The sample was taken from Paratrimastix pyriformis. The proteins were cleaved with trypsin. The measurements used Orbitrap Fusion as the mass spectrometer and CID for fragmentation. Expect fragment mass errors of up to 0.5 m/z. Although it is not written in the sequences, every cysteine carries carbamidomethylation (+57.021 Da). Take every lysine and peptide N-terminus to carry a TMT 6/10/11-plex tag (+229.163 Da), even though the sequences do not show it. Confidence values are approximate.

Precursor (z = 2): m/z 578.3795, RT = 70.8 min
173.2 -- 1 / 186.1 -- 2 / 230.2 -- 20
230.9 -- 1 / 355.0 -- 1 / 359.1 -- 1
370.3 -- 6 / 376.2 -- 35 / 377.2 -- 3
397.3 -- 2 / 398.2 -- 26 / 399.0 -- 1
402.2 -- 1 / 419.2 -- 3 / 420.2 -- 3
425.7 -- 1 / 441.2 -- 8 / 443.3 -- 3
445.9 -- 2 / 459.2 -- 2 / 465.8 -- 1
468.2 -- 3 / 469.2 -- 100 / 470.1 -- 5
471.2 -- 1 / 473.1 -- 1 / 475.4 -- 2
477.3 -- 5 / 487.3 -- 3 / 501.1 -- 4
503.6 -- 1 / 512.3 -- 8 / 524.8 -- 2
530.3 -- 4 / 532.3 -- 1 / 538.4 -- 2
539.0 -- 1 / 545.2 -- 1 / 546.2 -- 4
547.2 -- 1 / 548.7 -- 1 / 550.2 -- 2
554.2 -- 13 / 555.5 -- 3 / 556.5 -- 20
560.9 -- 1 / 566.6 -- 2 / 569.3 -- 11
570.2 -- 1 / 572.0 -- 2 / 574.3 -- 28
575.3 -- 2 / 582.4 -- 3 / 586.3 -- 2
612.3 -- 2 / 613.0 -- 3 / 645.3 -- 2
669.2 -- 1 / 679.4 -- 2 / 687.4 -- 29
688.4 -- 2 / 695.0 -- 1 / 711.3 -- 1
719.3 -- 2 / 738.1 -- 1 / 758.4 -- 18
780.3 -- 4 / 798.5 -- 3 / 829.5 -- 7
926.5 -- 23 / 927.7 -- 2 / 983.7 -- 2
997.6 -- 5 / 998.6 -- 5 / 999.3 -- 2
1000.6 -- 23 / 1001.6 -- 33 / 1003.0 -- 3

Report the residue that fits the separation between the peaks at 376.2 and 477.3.
Measured gap 101.1 versus residue mass 101.0: a match to threonine (T).

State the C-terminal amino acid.
The residue is lysine (K).

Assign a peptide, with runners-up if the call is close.
- PAALPTK: confident, 99%

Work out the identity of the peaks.
m/z 370.3: a2
m/z 376.2: y1
m/z 377.2: y1 isotope
m/z 398.2: b2
m/z 399.0: b2 isotope
m/z 441.2: a3
m/z 459.2: y2-18
m/z 469.2: b3
m/z 470.1: b3 isotope
m/z 477.3: y2
m/z 554.2: a4
m/z 569.3: precursor-18^2
m/z 574.3: y3
m/z 575.3: y3 isotope
m/z 582.4: b4
m/z 687.4: y4
m/z 688.4: y4 isotope
m/z 758.4: y5
m/z 780.3: b6
m/z 829.5: y6

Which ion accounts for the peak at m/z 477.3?
The peak at m/z 477.3 is assigned to y2, which represents the last 2 residues (TK), charge 1+.

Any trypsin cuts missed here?
Missed sites: 0.